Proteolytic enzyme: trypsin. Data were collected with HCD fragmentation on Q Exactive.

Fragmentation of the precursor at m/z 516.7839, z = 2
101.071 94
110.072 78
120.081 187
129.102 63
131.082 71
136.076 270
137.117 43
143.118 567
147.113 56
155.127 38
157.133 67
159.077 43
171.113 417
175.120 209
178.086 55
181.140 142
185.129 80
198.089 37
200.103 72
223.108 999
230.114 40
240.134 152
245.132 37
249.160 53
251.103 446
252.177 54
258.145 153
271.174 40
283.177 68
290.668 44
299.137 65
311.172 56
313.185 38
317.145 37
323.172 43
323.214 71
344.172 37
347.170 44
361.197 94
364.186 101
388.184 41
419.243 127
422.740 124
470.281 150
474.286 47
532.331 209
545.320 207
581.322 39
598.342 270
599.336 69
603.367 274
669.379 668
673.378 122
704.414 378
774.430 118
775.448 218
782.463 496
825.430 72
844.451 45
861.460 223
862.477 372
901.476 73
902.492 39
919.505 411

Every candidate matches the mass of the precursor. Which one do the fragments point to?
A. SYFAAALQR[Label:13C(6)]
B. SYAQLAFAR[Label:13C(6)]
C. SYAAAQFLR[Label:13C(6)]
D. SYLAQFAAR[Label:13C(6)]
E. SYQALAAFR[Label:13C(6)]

D, SYLAQFAAR[Label:13C(6)]. Matched fragment ions of the b and y series: 3 for A, 5 for B, 3 for C, 9 for D and 4 for E.

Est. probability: 0.99
Annotated peaks: immonium Q at 101.071; immonium F at 120.081; immonium Y at 136.076; y(1) at 181.140; a(2) at 223.108; b(2) at 251.103; y(2) at 252.177; internal LAQ at 313.185; y(3) at 323.214; internal AQF at 347.170; b(3) at 364.186; y(4) at 470.281; y(5) at 598.342; y(6) at 669.379; y(7) at 782.463